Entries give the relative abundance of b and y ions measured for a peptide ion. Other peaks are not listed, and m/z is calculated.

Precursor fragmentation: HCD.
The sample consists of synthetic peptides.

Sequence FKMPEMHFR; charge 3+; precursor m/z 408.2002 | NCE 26
175.119(0.13) (y1)
230.127(0.03) (y3(2+))
276.171(0.12) (b2)
295.647(0.13) (y4(2+))
322.187(0.12) (y2)
407.211(0.04) (b3)
408.695(1.00) (y6(2+))
459.246(0.18) (y3)
474.215(0.45) (y7(2+))
538.262(0.12) (y8(2+))
590.287(0.18) (y4)
719.329(0.17) (y5)
816.382(0.56) (y6)

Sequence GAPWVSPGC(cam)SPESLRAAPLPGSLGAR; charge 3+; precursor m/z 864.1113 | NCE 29
129.066(0.01) (b2)
175.119(0.04) (y1)
226.119(0.09) (b3)
412.198(0.08) (b4)
511.266(0.13) (b5)
598.298(0.08) (b6)
657.368(0.03) (y7)
683.402(0.03) (y14(2+))
796.449(0.03) (y16(2+))
839.965(0.04) (y17(2+))
867.505(0.06) (y9)
919.981(0.02) (y18(2+))
938.542(0.02) (y10)
948.491(0.08) (y19(2+))
997.018(0.91) (y20(2+))
1009.579(0.02) (y11)
1040.534(1.00) (y21(2+))
1090.068(0.35) (y22(2+))
1183.108(0.08) (y23(2+))
1231.634(0.02) (y24(2+))

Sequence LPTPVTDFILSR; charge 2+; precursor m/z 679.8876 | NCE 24
175.119(0.02) (y1)
211.144(0.27) (b2)
262.151(0.03) (y2)
312.192(0.49) (b3)
375.235(0.03) (y3)
409.245(0.01) (b4)
475.769(0.01) (y8(2+))
488.319(0.03) (y4)
508.313(0.04) (b5)
524.295(0.67) (y9(2+))
574.819(0.45) (y10(2+))
609.361(0.01) (b6)
623.346(0.54) (y11(2+))
635.388(0.11) (y5)
724.388(0.04) (b7)
750.414(0.08) (y6)
851.462(0.20) (y7)
871.456(0.01) (b8)
950.531(0.07) (y8)
984.540(0.01) (b9)
1047.583(1.00) (y9)
1097.624(0.01) (b10)
1148.631(0.32) (y10)
1245.684(0.03) (y11)

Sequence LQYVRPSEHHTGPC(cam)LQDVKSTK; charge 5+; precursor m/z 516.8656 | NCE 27
147.113(0.25) (y1)
242.150(1.00) (b2)
281.682(0.69) (y5(2+))
335.193(0.18) (y3)
339.195(0.13) (y6(2+))
392.541(0.05) (y10(3+))
403.224(0.06) (y7(2+))
405.213(0.05) (b3)
416.548(0.04) (b10(3+))
463.287(0.24) (y4)
469.237(0.08) (b12(3+))
490.917(0.36) (y13(3+))
536.603(0.22) (y14(3+))
554.932(0.16) (b14(3+))
562.356(0.15) (y5)
588.308(0.45) (y10(2+))
616.819(0.35) (y11(2+))
624.318(0.13) (b10(2+))
640.979(0.08) (y17(3+))
667.343(0.38) (y12(2+))
673.655(0.09) (b17(3+))
674.841(0.25) (b11(2+))
677.383(0.50) (y6)
703.352(0.09) (b12(2+))
735.872(0.11) (y13(2+))
805.441(0.21) (y7)
831.894(0.15) (b14(2+))

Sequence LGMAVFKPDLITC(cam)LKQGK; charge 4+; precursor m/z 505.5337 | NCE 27
147.113(0.09) (y1)
171.113(0.24) (b2)
204.134(0.04) (y2)
302.153(0.10) (b3)
332.193(0.04) (y3)
373.190(0.04) (b4)
374.215(0.04) (b7(2+))
417.729(0.08) (y7(2+))
424.904(0.06) (y11(3+))
460.288(0.04) (y4)
467.603(0.05) (y12(3+))
516.625(0.12) (y13(3+))
549.648(0.33) (y14(3+))
573.327(0.70) (y15(3+))
588.326(0.05) (y10(2+))
593.339(0.05) (b11(2+))
617.007(0.41) (y16(3+))
636.014(1.00) (y17(3+))
636.853(0.34) (y11(2+))
700.900(0.17) (y12(2+))
733.403(0.11) (y6)
774.434(0.24) (y13(2+))
780.420(0.11) (b14(2+))
823.969(0.07) (y14(2+))
834.450(0.20) (y7)
859.487(0.15) (y15(2+))
947.534(0.03) (y8)
959.502(0.04) (b9)

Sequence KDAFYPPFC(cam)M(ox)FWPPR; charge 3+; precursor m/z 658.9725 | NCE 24
175.119(0.07) (y1)
185.116(0.11) (y3(2+))
244.129(0.03) (b2)
272.172(0.09) (y2)
278.156(0.03) (y4(2+))
361.679(0.13) (b6(2+))
369.224(0.91) (y3)
410.205(0.05) (b7(2+))
462.235(0.06) (b4)
483.740(0.03) (b8(2+))
505.223(0.13) (y7(2+))
555.304(0.24) (y4)
563.755(0.05) (b9(2+))
625.298(0.69) (b5)
627.283(0.08) (y9(2+))
637.273(0.12) (b10(2+))
675.810(1.00) (y10(2+))
702.372(0.22) (y5)
710.807(0.07) (b11(2+))
722.351(0.10) (b6)
757.341(0.06) (y11(2+))
803.846(0.14) (b12(2+))
849.408(0.12) (y6)
966.472(0.16) (b8)
1009.438(0.09) (y7)
1126.503(0.02) (b9)
1156.507(0.03) (y8)
1253.559(0.04) (y9)
1273.538(0.05) (b10)
1420.606(0.06) (b11)
1606.686(0.04) (b12)

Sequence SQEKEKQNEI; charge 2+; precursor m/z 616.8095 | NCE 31
216.098(1.00) (b2)
345.140(0.27) (b3)
375.187(0.17) (y3)
486.741(0.15) (b8(2+))
551.262(0.48) (b9(2+))
602.278(0.25) (b5)
730.373(0.17) (b6)
760.384(0.40) (y6)
858.432(0.30) (b7)
888.479(0.42) (y7)
1017.521(0.64) (y8)

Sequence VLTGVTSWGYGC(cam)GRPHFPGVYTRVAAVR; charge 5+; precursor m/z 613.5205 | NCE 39
173.116(0.01) (y3(2+))
175.119(0.79) (y1)
213.160(0.42) (b2)
274.187(0.03) (y2)
314.207(0.05) (b3)
336.219(0.02) (y6(2+))
345.224(0.03) (y3)
371.229(0.06) (b4)
386.743(0.04) (y7(2+))
396.900(0.05) (y11(3+))
416.262(0.08) (y4)
470.297(0.02) (b5)
515.330(0.10) (y5)
517.809(0.02) (y9(2+))
523.960(0.02) (y14(3+))
546.320(0.13) (y10(2+))
594.846(0.58) (y11(2+))
595.001(0.05) (y16(3+))
648.344(0.11) (y17(3+))
667.351(0.49) (y18(3+))
668.380(0.22) (y12(2+))
721.706(0.26) (y19(3+))
736.910(0.04) (y13(2+))
740.713(1.00) (y20(3+))
785.436(0.38) (y14(2+))
802.739(0.35) (y21(3+))
831.750(0.31) (y22(3+))
844.456(0.03) (b8)
865.433(0.33) (y23(3+))
898.455(0.05) (y24(3+))
917.463(0.06) (y25(3+))
1188.685(0.03) (y11)

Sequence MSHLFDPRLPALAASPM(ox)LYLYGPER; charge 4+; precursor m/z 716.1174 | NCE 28
175.119(0.08) (y1)
311.153(0.01) (y5(2+))
356.139(0.13) (b3)
367.695(0.02) (y6(2+))
401.214(0.12) (y3)
449.227(0.02) (y7(2+))
458.236(0.65) (y4)
460.248(0.03) (b12(3+))
469.223(0.14) (b4)
536.617(0.01) (b15(3+))
549.282(0.01) (b9(2+))
568.968(0.02) (b16(3+))
616.291(0.05) (b5)
617.980(0.11) (b17(3+))
621.299(1.00) (y5)
627.813(0.38) (y10(2+))
633.327(0.05) (b11(2+))
655.674(0.02) (b18(3+))
671.329(0.02) (y11(2+))
689.869(0.13) (b12(2+))
710.029(0.04) (b19(3+))
725.387(0.24) (b13(2+))
731.318(0.71) (b6)
734.383(0.66) (y6)
760.906(0.25) (b14(2+))
804.422(0.40) (b15(2+))
852.948(0.08) (b16(2+))
853.436(0.06) (b23(3+))
897.446(0.40) (y7)
926.466(0.36) (b17(2+))
983.008(0.18) (b18(2+))
1010.531(0.20) (y8)
1064.540(0.07) (b19(2+))
1066.072(0.02) (y19(2+))
1121.082(0.01) (b20(2+))
1157.566(0.03) (y9)
1254.619(0.03) (y10)
1378.730(0.01) (b12)
1449.767(0.02) (b13)
1520.804(0.02) (b14)
1607.836(0.04) (b15)